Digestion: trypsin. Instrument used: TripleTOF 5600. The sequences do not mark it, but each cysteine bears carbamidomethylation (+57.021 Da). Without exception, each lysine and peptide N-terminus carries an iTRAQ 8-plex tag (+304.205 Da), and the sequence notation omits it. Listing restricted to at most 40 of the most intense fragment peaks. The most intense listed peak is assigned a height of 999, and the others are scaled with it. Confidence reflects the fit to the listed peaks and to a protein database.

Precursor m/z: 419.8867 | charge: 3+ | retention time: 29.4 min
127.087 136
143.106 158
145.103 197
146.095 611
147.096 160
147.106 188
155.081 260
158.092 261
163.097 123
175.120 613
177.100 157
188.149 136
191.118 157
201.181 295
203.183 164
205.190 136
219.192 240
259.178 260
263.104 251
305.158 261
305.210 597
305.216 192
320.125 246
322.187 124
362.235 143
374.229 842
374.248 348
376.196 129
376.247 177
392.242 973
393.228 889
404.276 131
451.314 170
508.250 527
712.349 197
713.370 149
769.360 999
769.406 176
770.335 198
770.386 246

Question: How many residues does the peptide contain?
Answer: 9 amino acid residues.

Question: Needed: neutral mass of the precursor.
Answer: Neutral mass: 1256.638 Da; formula: (m/z − 1.00728) × 3.

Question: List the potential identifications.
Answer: SPGGFDAFR - 99%

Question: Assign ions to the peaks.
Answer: int. PG-CO = 127.09, int. PG = 155.08, y1-NH3 = 158.09, y1 = 175.12, int. FD = 263.10, y2-NH3 = 305.16, tag ion = 305.21, int. GFD = 320.13, y2 = 322.19, y3-NH3 = 376.20, b1 = 392.24, y3 = 393.23, y4 = 508.25, y6 = 712.35, y7 = 769.36

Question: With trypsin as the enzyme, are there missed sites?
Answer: No site was missed.

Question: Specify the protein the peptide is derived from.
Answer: Leukocyte-associated immunoglobulin-like receptor 1 (A0ABI8AME3), residues 51 to 59.

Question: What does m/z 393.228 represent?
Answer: m/z 393.228 is y3: the last 3 residues (AFR), charge 1+.